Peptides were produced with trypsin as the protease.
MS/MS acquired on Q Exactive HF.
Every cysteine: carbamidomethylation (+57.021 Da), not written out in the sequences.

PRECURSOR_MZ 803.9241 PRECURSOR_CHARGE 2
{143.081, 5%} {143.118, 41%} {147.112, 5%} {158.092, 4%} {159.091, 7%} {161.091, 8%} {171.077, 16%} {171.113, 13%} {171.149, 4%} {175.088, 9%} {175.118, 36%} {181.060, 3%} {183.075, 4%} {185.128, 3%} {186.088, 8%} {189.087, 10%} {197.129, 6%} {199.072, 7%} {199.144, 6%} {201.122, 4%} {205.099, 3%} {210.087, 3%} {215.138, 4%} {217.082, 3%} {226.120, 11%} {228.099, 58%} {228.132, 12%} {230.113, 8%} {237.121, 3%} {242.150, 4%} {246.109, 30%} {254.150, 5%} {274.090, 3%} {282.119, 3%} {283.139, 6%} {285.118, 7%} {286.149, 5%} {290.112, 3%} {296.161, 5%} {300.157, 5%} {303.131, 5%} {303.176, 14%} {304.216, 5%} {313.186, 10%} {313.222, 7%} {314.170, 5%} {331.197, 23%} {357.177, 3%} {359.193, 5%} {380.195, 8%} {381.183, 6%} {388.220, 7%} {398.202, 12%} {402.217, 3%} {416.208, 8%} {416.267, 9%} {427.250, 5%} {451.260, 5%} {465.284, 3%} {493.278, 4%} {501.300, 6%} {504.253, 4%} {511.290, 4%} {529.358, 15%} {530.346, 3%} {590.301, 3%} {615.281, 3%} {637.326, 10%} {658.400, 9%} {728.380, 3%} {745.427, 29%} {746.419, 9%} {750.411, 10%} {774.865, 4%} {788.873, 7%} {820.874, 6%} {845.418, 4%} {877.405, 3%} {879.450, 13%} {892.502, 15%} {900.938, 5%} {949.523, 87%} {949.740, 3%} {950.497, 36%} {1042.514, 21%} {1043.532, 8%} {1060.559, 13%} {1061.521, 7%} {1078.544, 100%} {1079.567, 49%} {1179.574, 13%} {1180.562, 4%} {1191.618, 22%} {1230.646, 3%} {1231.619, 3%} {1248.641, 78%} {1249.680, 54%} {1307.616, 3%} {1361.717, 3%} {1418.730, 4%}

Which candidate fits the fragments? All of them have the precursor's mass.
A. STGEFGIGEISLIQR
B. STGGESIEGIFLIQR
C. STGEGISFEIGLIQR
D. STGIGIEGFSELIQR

Candidate D. The number of matched b and y ions is 6 for A, 7 for B, 6 for C and 15 for D.

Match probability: 99%
Fragment assignments: 1078.544 -> y9 | 949.523 -> y8 | 1248.641 -> y11 | 228.099 -> b3-H2O | 143.118 -> internal GI-CO | 175.118 -> y1 | 246.109 -> b3 | 745.427 -> y6 | 331.197 -> a4 | 1191.618 -> y10 | 171.077 -> b2-H2O | 892.502 -> y7 | 303.176 -> y2 | 1060.559 -> y9-H2O | 171.113 -> internal GI | 228.132 -> internal GIG | 398.202 -> b5-H2O | 189.087 -> b2 | 416.267 -> y3 | 658.400 -> y5 | 161.091 -> a2 | 416.208 -> b5 | 388.220 -> a5 | 199.072 -> internal SE-H2O | 1061.521 -> y9-NH3 | 286.149 -> y2-NH3 | 359.193 -> b4 | 300.157 -> internal GIE | 158.092 -> y1-NH3 | 242.150 -> internal IQ | 511.290 -> b6-H2O | 728.380 -> y6-NH3 | 1230.646 -> y11-H2O | 1231.619 -> y11-NH3 | 217.082 -> internal SE | 357.177 -> internal GIEG | 1361.717 -> y12